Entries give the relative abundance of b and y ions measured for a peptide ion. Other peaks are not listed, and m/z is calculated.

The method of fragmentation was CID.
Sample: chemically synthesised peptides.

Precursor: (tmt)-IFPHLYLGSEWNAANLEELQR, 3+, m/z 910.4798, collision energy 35
303.178[3][y2] 343.254[14][b1] 362.721[23][b4++] 416.262[15][y3] 419.263[30][b5++]
486.759[1][y8++] 490.323[19][b2] 500.795[36][b6++] 522.278[1][y9++] 545.304[26][y4]
557.337[5][b7++] 579.299[3][y10++] 585.847[25][b8++] 587.375[8][b3] 674.347[35][y5]
693.885[52][b10++] 724.434[20][b4] 736.860[3][y12++] 780.376[9][y13++] 786.924[6][b11++]
787.431[73][y6] 808.887[11][y14++] 837.518[39][b5] 843.946[52][b12++] 865.429[15][y15++]
879.464[100][b13++] 901.474[56][y7] 914.983[3][b14++] 946.961[7][y16++] 972.004[7][b15++]
972.511[98][y8] 1000.582[20][b6] 1003.503[8][y17++] 1028.546[26][b16++] 1043.548[40][y9]
1072.032[5][y18++] 1093.068[23][b17++] 1113.666[14][b7] 1120.558[9][y19++] 1157.591[82][y10]
1170.687[7][b8] 1194.093[8][y20++] 1214.131[16][b19++] 1257.719[6][b9] 1278.160[27][b20++]
1343.670[36][y11] 1386.762[7][b10] 1472.713[7][y12] 1559.745[6][y13] 1572.841[3][b11]
1616.766[16][y14] 1729.850[3][y15] 1892.914[2][y16]

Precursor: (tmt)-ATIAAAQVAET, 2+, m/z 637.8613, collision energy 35
249.108[9][y2] 320.145[9][y3] 419.214[18][y4] 515.339[27][b3] 547.272[18][y5]
586.376[45][b4] 618.309[18][y6] 657.413[36][b5] 728.450[45][b6] 760.384[9][y8]
856.509[100][b7] 955.577[91][b8] 1026.615[73][b9]

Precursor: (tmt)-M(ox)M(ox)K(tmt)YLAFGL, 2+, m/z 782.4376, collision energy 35
336.192[3][y3] 377.206[3][b1] 407.229[1][y4] 520.313[1][y5] 520.821[2][y7++]
522.785[11][b4++] 524.241[1][b2] 579.327[35][b5++] 614.845[59][b6++] 683.376[6][y6]
688.380[100][b7++] 716.890[62][b8++] 881.499[1][b3] 1040.634[2][y7] 1044.562[3][b4]
1157.646[3][b5] 1187.670[2][y8] 1228.683[2][b6]

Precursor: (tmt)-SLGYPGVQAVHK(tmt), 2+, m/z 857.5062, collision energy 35
317.202[6][b1] 376.276[21][y1] 430.286[8][b2] 487.308[33][b3] 513.335[35][y2]
532.824[7][y8++] 612.403[11][y3] 614.356[3][y9++] 642.867[3][y10++] 650.371[61][b4]
669.872[2][b11++] 683.440[13][y4] 699.409[2][y11++] 747.424[2][b5] 804.445[6][b6]
811.499[9][y5] 903.514[12][b7] 910.567[4][y6] 967.589[6][y7] 1031.572[9][b8]
1064.641[100][y8] 1102.609[13][b9] 1201.678[23][b10] 1227.705[8][y9] 1284.726[11][y10]
1338.737[9][b11] 1397.810[5][y11]

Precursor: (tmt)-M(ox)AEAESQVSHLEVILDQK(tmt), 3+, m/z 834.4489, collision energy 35
376.276[43][y1] 377.206[9][b1] 448.243[2][b2] 504.334[57][y2] 577.285[6][b3]
593.866[21][y8++] 619.361[49][y3] 648.322[32][b4] 658.311[26][b10++] 662.395[30][y9++]
705.911[17][y10++] 714.853[45][b11++] 732.445[68][y4] 755.446[15][y11++] 777.365[30][b5]
779.374[100][b12++] 819.475[47][y12++] 845.529[36][y5] 862.991[6][y13++] 864.397[6][b6]
885.451[66][b14++] 927.512[6][y14++] 941.993[51][b15++] 944.598[26][y6] 963.031[6][y15++]
992.456[13][b7] 999.506[38][b16++] 1027.552[9][y16++] 1063.071[19][y17++] 1073.640[36][y7]
1091.524[11][b8] 1178.556[17][b9] 1186.724[17][y8] 1323.783[4][y9] 1410.815[6][y10]
1509.884[13][y11]

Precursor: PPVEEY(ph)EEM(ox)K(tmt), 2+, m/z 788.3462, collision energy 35
294.181[2][b3] 376.276[9][y1] 423.224[10][b4] 523.311[6][y2] 552.266[5][b5]
641.759[2][y7++] 652.354[6][y3] 691.293[4][y8++] 739.820[100][y9++] 781.396[3][y4]
795.296[2][b6] 924.339[4][b7] 1024.426[7][y5] 1053.381[6][b8] 1153.469[3][y6]
1200.417[6][b9]

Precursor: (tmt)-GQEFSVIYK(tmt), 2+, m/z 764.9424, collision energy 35
287.192[16][b1] 376.276[60][y1] 415.250[26][b2] 539.339[100][y2] 544.293[88][b3]
621.850[2][y8++] 652.423[92][y3] 691.361[48][b4] 751.492[27][y4] 778.393[56][b5]
838.524[64][y5] 877.462[88][b6] 985.592[73][y6] 990.546[92][b7] 1114.635[23][y7]
1153.609[41][b8] 1242.693[8][y8]